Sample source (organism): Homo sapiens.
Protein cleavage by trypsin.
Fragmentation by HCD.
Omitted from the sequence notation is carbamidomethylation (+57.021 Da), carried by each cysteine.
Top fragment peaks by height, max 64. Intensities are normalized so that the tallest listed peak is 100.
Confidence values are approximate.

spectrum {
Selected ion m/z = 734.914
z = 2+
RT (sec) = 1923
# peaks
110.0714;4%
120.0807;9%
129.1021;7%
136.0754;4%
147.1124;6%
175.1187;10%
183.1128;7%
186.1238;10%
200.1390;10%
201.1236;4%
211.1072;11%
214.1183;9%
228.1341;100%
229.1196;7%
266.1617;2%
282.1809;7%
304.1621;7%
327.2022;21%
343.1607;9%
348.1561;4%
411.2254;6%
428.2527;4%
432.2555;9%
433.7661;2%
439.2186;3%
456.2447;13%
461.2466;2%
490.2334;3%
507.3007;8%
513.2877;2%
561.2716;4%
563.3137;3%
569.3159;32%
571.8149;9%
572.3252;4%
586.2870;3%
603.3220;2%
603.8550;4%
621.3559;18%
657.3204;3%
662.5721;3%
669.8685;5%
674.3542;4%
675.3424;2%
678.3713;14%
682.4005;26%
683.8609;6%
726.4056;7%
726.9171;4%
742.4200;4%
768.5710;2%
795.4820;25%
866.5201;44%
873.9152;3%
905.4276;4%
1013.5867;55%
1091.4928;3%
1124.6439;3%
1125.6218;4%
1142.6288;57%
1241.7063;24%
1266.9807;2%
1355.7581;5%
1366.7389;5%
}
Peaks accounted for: [(175.1187, "y1"), (304.1621, "y2"), (432.2555, "y3"), (569.3159, "y4"), (682.4005, "y5"), (795.4820, "y6"), (866.5201, "y7"), (433.7661, "y7 2+"), (1013.5867, "y8"), (507.3007, "y8 2+"), (1142.6288, "y9"), (571.8149, "y9 2+"), (1241.7063, "y10"), (621.3559, "y10 2+"), (1355.7581, "y11"), (678.3713, "y11 2+"), (228.1341, "b2"), (327.2022, "b3"), (456.2447, "b4"), (603.3220, "b5"), (674.3542, "b6"), (563.3137, "y9-NH3 2+"), (669.8685, "y11-NH3 2+"), (211.1072, "b2-NH3"), (439.2186, "b4-NH3"), (586.2870, "b5-NH3"), (657.3204, "b6-NH3"), (200.1390, "a2"), (428.2527, "a4"), (726.4056, "p-NH3 2+"), (186.1238, "int. NV-CO"), (201.1236, "int. VE-CO"), (214.1183, "int. NV"), (229.1196, "int. VE"), (266.1617, "int. HK"), (343.1607, "int. NVE"), (348.1561, "int. EFA"), (110.0714, "immonium H"), (120.0807, "immonium F")]
Hits:
- LNVEFALIHKER (0.99)
Formula: C67H109N19O18; Monoisotopic mass: 1467.8198 Da; Intensity explained: 85%; Cleavages seen: 11 of 11; Neutral mass: 1467.813 Da